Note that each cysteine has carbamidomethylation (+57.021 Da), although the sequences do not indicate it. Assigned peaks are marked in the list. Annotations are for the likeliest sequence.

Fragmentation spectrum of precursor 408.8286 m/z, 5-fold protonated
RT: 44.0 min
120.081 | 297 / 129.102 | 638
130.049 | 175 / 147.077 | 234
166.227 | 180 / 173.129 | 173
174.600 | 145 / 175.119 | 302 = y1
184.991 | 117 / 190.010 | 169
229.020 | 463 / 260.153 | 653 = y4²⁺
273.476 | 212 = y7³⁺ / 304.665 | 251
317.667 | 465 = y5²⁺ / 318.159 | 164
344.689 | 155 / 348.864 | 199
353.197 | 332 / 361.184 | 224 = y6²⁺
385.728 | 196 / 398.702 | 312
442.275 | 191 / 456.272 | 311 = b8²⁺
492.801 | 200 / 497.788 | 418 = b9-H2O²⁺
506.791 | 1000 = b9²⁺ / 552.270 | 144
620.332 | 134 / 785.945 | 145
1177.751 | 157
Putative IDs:
1. KIGRIEDVTPIPSDSTRR - 90%
Molecular formula: C86H150N28O29 | Theoretical neutral mass: 2039.1124 Da | Bonds covered: 7 of 17 | Measured neutral mass: 2039.107 Da | Residues whose order the peaks leave open: K1-V8, P10-I11, S15-R17

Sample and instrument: This sample is of Homo sapiens origin. Cleavage enzyme: Lys-N. For these measurements the instrument was Orbitrap Eclipse and fragmentation was done by HCD.